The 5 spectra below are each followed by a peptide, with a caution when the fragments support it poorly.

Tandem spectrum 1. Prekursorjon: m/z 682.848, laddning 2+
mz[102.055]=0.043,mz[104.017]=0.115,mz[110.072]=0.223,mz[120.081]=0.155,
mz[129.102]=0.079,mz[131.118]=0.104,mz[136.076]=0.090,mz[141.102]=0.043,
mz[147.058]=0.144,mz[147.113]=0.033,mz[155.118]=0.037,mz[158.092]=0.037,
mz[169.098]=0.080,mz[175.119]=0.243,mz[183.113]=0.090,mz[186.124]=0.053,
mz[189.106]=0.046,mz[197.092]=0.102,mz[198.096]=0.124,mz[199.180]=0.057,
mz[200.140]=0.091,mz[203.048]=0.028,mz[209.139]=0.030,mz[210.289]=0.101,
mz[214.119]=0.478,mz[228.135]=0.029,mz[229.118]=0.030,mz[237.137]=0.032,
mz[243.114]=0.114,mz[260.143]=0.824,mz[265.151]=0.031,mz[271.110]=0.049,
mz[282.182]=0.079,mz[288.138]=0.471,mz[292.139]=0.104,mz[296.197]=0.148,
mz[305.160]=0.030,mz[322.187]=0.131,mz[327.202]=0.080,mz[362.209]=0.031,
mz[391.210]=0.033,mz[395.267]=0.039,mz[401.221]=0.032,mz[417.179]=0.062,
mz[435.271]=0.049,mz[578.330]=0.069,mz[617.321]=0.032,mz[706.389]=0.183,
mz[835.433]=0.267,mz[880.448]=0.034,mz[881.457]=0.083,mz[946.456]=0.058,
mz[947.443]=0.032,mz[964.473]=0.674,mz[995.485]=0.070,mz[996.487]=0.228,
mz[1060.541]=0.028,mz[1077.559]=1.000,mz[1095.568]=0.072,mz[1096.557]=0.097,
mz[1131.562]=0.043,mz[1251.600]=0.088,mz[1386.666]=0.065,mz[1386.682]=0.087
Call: LC[+71.0371]LEEQE[+14.0157]IFR (40%)
Ions assigned:
mz[102.055]=0.043 = imm(E),mz[104.017]=0.115 = ?,mz[110.072]=0.223 = ?,mz[120.081]=0.155 = imm(F),
mz[129.102]=0.079 = ?,mz[131.118]=0.104 = ?,mz[136.076]=0.090 = ?,mz[141.102]=0.043 = ?,
mz[147.058]=0.144 = ?,mz[147.113]=0.033 = ?,mz[155.118]=0.037 = ?,mz[158.092]=0.037 = y1-17,
mz[169.098]=0.080 = ?,mz[175.119]=0.243 = y1,mz[183.113]=0.090 = ?,mz[186.124]=0.053 = ?,
mz[189.106]=0.046 = ?,mz[197.092]=0.102 = ?,mz[198.096]=0.124 = ?,mz[199.180]=0.057 = ?,
mz[200.140]=0.091 = ?,mz[203.048]=0.028 = ?,mz[209.139]=0.030 = ?,mz[210.289]=0.101 = ?,
mz[214.119]=0.478 = ?,mz[228.135]=0.029 = ?,mz[229.118]=0.030 = ?,mz[237.137]=0.032 = ?,
mz[243.114]=0.114 = ?,mz[260.143]=0.824 = a2,mz[265.151]=0.031 = ?,mz[271.110]=0.049 = ?,
mz[282.182]=0.079 = ?,mz[288.138]=0.471 = b2,mz[292.139]=0.104 = ?,mz[296.197]=0.148 = ?,
mz[305.160]=0.030 = y2-17,mz[322.187]=0.131 = y2,mz[327.202]=0.080 = ?,mz[362.209]=0.031 = ?,
mz[391.210]=0.033 = ?,mz[395.267]=0.039 = ?,mz[401.221]=0.032 = b3,mz[417.179]=0.062 = int. C[+71.0371]LE,
mz[435.271]=0.049 = y3,mz[578.330]=0.069 = y4,mz[617.321]=0.032 = ?,mz[706.389]=0.183 = y5,
mz[835.433]=0.267 = y6,mz[880.448]=0.034 = ?,mz[881.457]=0.083 = ?,mz[946.456]=0.058 = y7-18,
mz[947.443]=0.032 = y7-17,mz[964.473]=0.674 = y7,mz[995.485]=0.070 = ?,mz[996.487]=0.228 = ?,
mz[1060.541]=0.028 = y8-17,mz[1077.559]=1.000 = y8,mz[1095.568]=0.072 = ?,mz[1096.557]=0.097 = ?,
mz[1131.562]=0.043 = ?,mz[1251.600]=0.088 = y9,mz[1386.666]=0.065 = ?,mz[1386.682]=0.087 = ?

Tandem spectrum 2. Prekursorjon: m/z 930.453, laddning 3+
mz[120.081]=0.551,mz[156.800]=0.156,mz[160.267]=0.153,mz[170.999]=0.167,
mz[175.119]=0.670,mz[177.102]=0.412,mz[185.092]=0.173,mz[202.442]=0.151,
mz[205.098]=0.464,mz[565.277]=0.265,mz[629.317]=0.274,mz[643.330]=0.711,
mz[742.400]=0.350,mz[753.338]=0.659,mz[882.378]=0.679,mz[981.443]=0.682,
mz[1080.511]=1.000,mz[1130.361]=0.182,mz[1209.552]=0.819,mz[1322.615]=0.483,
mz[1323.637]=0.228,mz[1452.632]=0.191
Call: AAKTVGN[Deamidated]VIGNYHPHGDSSVYEAM[Oxidation]VR (35%)
Ions assigned:
mz[120.081]=0.551 = ?,mz[156.800]=0.156 = ?,mz[160.267]=0.153 = ?,mz[170.999]=0.167 = ?,
mz[175.119]=0.670 = y1,mz[177.102]=0.412 = ?,mz[185.092]=0.173 = ?,mz[202.442]=0.151 = ?,
mz[205.098]=0.464 = ?,mz[565.277]=0.265 = ?,mz[629.317]=0.274 = ?,mz[643.330]=0.711 = b7,
mz[742.400]=0.350 = b8,mz[753.338]=0.659 = ?,mz[882.378]=0.679 = y15^2,mz[981.443]=0.682 = ?,
mz[1080.511]=1.000 = ?,mz[1130.361]=0.182 = ?,mz[1209.552]=0.819 = y22^2,mz[1322.615]=0.483 = ?,
mz[1323.637]=0.228 = ?,mz[1452.632]=0.191 = ?

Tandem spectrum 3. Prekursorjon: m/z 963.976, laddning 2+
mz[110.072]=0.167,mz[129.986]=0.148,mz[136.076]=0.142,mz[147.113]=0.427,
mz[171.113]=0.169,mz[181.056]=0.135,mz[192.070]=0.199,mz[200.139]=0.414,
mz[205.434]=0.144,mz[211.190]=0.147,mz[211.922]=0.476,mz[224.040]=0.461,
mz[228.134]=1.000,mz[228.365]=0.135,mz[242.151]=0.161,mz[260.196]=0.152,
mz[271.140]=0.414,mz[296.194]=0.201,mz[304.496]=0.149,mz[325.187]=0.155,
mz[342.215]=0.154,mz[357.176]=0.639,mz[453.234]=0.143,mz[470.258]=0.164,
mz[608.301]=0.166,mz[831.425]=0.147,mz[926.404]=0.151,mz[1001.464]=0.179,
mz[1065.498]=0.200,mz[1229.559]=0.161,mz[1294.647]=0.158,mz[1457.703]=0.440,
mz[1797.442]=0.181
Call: NLELYTQFSGQDEAALK (90%)
Ions assigned:
mz[110.072]=0.167 = ?,mz[129.986]=0.148 = ?,mz[136.076]=0.142 = imm(Y),mz[147.113]=0.427 = y1,
mz[171.113]=0.169 = ?,mz[181.056]=0.135 = ?,mz[192.070]=0.199 = ?,mz[200.139]=0.414 = a2,
mz[205.434]=0.144 = ?,mz[211.190]=0.147 = ?,mz[211.922]=0.476 = ?,mz[224.040]=0.461 = ?,
mz[228.134]=1.000 = b2,mz[228.365]=0.135 = ?,mz[242.151]=0.161 = ?,mz[260.196]=0.152 = y2,
mz[271.140]=0.414 = ?,mz[296.194]=0.201 = ?,mz[304.496]=0.149 = ?,mz[325.187]=0.155 = ?,
mz[342.215]=0.154 = ?,mz[357.176]=0.639 = b3,mz[453.234]=0.143 = b4-17,mz[470.258]=0.164 = b4,
mz[608.301]=0.166 = ?,mz[831.425]=0.147 = y8,mz[926.404]=0.151 = ?,mz[1001.464]=0.179 = ?,
mz[1065.498]=0.200 = ?,mz[1229.559]=0.161 = ?,mz[1294.647]=0.158 = ?,mz[1457.703]=0.440 = y13,
mz[1797.442]=0.181 = ?

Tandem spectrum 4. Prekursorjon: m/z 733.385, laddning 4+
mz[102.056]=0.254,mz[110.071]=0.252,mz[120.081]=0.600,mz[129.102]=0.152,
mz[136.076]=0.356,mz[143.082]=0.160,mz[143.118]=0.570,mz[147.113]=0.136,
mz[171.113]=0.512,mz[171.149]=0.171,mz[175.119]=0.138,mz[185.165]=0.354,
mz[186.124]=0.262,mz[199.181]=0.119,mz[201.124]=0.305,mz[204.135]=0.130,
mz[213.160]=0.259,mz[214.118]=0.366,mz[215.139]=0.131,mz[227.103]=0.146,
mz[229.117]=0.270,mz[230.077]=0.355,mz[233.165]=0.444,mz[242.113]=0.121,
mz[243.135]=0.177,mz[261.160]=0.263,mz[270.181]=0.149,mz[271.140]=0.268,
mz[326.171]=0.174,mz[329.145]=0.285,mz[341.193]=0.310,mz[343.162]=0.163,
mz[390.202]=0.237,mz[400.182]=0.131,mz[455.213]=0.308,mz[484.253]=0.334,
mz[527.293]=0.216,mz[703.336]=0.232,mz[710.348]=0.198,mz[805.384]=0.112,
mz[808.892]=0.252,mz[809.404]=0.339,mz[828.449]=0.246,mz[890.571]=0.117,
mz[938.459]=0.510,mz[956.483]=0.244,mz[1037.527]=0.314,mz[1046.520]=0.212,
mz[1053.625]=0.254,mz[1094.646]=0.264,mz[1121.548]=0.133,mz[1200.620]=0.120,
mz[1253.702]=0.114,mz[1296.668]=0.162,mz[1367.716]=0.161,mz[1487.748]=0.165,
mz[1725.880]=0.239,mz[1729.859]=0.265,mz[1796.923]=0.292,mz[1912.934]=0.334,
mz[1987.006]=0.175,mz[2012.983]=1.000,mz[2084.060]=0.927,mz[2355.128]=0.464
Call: LFELETIPGSLIEC[+71.0371]IAEGDKFVAHAR with an M+1 precursor (90%)
Ions assigned:
mz[102.056]=0.254 = imm(E),mz[110.071]=0.252 = imm(H),mz[120.081]=0.600 = imm(F),mz[129.102]=0.152 = ?,
mz[136.076]=0.356 = ?,mz[143.082]=0.160 = ?,mz[143.118]=0.570 = ?,mz[147.113]=0.136 = ?,
mz[171.113]=0.512 = ?,mz[171.149]=0.171 = ?,mz[175.119]=0.138 = y1,mz[185.165]=0.354 = ?,
mz[186.124]=0.262 = ?,mz[199.181]=0.119 = ?,mz[201.124]=0.305 = ?,mz[204.135]=0.130 = ?,
mz[213.160]=0.259 = ?,mz[214.118]=0.366 = ?,mz[215.139]=0.131 = ?,mz[227.103]=0.146 = ?,
mz[229.117]=0.270 = ?,mz[230.077]=0.355 = ?,mz[233.165]=0.444 = a2,mz[242.113]=0.121 = int. PGS,
mz[243.135]=0.177 = ?,mz[261.160]=0.263 = b2,mz[270.181]=0.149 = ?,mz[271.140]=0.268 = ?,
mz[326.171]=0.174 = ?,mz[329.145]=0.285 = ?,mz[341.193]=0.310 = ?,mz[343.162]=0.163 = ?,
mz[390.202]=0.237 = b3,mz[400.182]=0.131 = ?,mz[455.213]=0.308 = ?,mz[484.253]=0.334 = ?,
mz[527.293]=0.216 = ?,mz[703.336]=0.232 = ?,mz[710.348]=0.198 = ?,mz[805.384]=0.112 = ?,
mz[808.892]=0.252 = y14^2,mz[809.404]=0.339 = ?,mz[828.449]=0.246 = b7-18,mz[890.571]=0.117 = ?,
mz[938.459]=0.510 = ?,mz[956.483]=0.244 = y17-18^2,mz[1037.527]=0.314 = ?,mz[1046.520]=0.212 = ?,
mz[1053.625]=0.254 = ?,mz[1094.646]=0.264 = ?,mz[1121.548]=0.133 = ?,mz[1200.620]=0.120 = y11,
mz[1253.702]=0.114 = ?,mz[1296.668]=0.162 = y12-17,mz[1367.716]=0.161 = ?,mz[1487.748]=0.165 = y13,
mz[1725.880]=0.239 = ?,mz[1729.859]=0.265 = y15,mz[1796.923]=0.292 = ?,mz[1912.934]=0.334 = y17-17,
mz[1987.006]=0.175 = b18,mz[2012.983]=1.000 = ?,mz[2084.060]=0.927 = y19,mz[2355.128]=0.464 = ?

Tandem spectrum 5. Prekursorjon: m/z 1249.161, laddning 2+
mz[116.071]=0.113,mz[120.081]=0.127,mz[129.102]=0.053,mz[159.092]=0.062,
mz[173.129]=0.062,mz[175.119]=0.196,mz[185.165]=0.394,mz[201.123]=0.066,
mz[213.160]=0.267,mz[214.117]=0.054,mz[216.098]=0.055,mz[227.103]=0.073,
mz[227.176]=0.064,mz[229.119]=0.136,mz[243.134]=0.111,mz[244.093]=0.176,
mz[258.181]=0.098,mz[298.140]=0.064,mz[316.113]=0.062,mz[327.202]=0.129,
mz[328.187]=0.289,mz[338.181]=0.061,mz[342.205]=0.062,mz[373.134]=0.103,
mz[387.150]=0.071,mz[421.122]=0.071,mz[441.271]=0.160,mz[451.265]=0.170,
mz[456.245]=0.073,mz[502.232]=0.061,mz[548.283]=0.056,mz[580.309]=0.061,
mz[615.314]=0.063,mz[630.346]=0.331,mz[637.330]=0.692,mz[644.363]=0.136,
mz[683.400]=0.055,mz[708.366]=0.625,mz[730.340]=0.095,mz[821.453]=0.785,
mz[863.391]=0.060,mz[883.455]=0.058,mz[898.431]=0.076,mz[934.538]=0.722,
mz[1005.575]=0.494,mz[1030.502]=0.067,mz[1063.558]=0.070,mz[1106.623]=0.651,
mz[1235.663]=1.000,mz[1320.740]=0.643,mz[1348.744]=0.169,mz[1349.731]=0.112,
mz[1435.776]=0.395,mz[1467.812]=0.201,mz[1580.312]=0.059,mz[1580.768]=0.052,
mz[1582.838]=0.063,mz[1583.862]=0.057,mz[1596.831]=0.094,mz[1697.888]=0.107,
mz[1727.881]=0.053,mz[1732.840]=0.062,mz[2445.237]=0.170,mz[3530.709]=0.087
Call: DLVILESMEFPEPVIDVAIE[Methyl]PK (15%) / DLVILESMEFPE[Methyl]PVIDVAIEPK (10%) / DLVILESMEFPEPVID[Methyl]VAIEPK (10%)
The fragments leave the site open.
Ions assigned, assuming the first:
mz[116.071]=0.113 = ?,mz[120.081]=0.127 = imm(F),mz[129.102]=0.053 = y1-18,mz[159.092]=0.062 = ?,
mz[173.129]=0.062 = ?,mz[175.119]=0.196 = ?,mz[185.165]=0.394 = ?,mz[201.123]=0.066 = a2,
mz[213.160]=0.267 = ?,mz[214.117]=0.054 = ?,mz[216.098]=0.055 = ?,mz[227.103]=0.073 = ?,
mz[227.176]=0.064 = ?,mz[229.119]=0.136 = b2,mz[243.134]=0.111 = ?,mz[244.093]=0.176 = ?,
mz[258.181]=0.098 = ?,mz[298.140]=0.064 = ?,mz[316.113]=0.062 = ?,mz[327.202]=0.129 = ?,
mz[328.187]=0.289 = b3,mz[338.181]=0.061 = ?,mz[342.205]=0.062 = ?,mz[373.134]=0.103 = ?,
mz[387.150]=0.071 = ?,mz[421.122]=0.071 = ?,mz[441.271]=0.160 = b4,mz[451.265]=0.170 = ?,
mz[456.245]=0.073 = ?,mz[502.232]=0.061 = ?,mz[548.283]=0.056 = ?,mz[580.309]=0.061 = ?,
mz[615.314]=0.063 = ?,mz[630.346]=0.331 = ?,mz[637.330]=0.692 = ?,mz[644.363]=0.136 = ?,
mz[683.400]=0.055 = b6,mz[708.366]=0.625 = ?,mz[730.340]=0.095 = ?,mz[821.453]=0.785 = ?,
mz[863.391]=0.060 = ?,mz[883.455]=0.058 = b8-18,mz[898.431]=0.076 = ?,mz[934.538]=0.722 = ?,
mz[1005.575]=0.494 = ?,mz[1030.502]=0.067 = b9,mz[1063.558]=0.070 = ?,mz[1106.623]=0.651 = ?,
mz[1235.663]=1.000 = ?,mz[1320.740]=0.643 = y12,mz[1348.744]=0.169 = ?,mz[1349.731]=0.112 = ?,
mz[1435.776]=0.395 = ?,mz[1467.812]=0.201 = y13,mz[1580.312]=0.059 = ?,mz[1580.768]=0.052 = ?,
mz[1582.838]=0.063 = ?,mz[1583.862]=0.057 = ?,mz[1596.831]=0.094 = ?,mz[1697.888]=0.107 = ?,
mz[1727.881]=0.053 = y15,mz[1732.840]=0.062 = ?,mz[2445.237]=0.170 = ?,mz[3530.709]=0.087 = ?

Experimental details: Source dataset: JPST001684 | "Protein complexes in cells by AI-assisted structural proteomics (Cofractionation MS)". Material from Bacillus subtilis subsp. subtilis str. 168 was analysed. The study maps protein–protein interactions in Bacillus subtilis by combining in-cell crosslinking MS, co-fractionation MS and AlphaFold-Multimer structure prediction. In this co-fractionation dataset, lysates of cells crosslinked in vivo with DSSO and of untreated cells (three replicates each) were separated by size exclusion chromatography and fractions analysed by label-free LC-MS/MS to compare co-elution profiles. Cleaved with trypsin. Instrument used: Q Exactive.